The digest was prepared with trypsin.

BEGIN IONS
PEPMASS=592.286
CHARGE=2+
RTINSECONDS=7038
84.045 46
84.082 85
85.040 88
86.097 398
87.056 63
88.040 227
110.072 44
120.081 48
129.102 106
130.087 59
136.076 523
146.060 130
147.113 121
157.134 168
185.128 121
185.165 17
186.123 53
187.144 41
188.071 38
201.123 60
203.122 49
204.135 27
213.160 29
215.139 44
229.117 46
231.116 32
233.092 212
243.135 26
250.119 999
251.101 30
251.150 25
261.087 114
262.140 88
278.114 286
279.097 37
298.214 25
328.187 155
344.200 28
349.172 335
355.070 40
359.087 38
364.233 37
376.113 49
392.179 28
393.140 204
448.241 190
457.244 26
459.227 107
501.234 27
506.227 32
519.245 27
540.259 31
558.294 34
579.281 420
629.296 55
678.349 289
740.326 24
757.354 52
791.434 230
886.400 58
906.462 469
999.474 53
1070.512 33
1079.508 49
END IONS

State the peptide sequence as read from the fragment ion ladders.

The precursor ion at m/z 592.286 carries charge 2+, so its neutral mass is 1182.557 Da.

The y series goes from the C-terminus, and its starting value is water plus a proton (19.018):
y1 147.113: +128.095 = K
y2 262.140: +115.027 = D
y3 349.172: +87.032 = S
y4 448.241: +99.069 = V
y5 579.281: +131.040 = M
y6 678.349: +99.068 = V
y7 791.434: +113.085 = L/I
y8 906.462: +115.028 = D
The last y ion falls 277.10 short of MH+, which corresponds to a gap that may be N + Y (this step gives no order)

The b ions, taken from the N-terminus, build up from a proton (1.007):
b2 278.114: +277.107 = a gap that may be N + Y (this step gives no order)
b3 393.140: +115.026 = D
b4 506.227: +113.087 = L/I

These steps get as far as [277.107]DLVMVSDK, leaving the gaps open. Each L may be isoleucine.

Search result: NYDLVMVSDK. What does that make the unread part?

Gap 277.107 -> NY (277.106)
Calculated mass 1182.559 Da; observed 1182.557 Da.

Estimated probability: 99%
Fragment assignments: 147.113 y1+; 262.140 y2+; 349.172 y3+; 448.241 y4+; 579.281 y5+; 678.349 y6+; 791.434 y7+; 906.462 y8+; 278.114 b2+; 393.140 b3+; 506.227 b4+; 129.102 y1-H2O+; 130.087 y1-NH3+; 261.087 b2-NH3+; 376.113 b3-NH3+; 87.056 a1+; 250.119 a2+; 185.165 internal LV-CO; 201.123 internal DL-CO; 203.122 internal VM-CO; 213.160 internal LV; 229.117 internal DL; 231.116 internal VM; 251.101 internal YD-CO; 279.097 internal YD; 328.187 internal DLV; 344.200 internal LVM; 392.179 internal YDL; 459.227 internal DLVM; 84.082 imm. K-NH3; 86.097 imm. L/I; 88.040 imm. D; 136.076 imm. Y
Likely interfering peptide: IALEQGDFYK, 2+, precursor 592.30. Ions: 185.128 b2+; 298.214 b3+; 457.244 y3+; 629.296 y5+; 757.354 y6+; 886.400 y7+; 999.474 y8+; 1070.512 y9+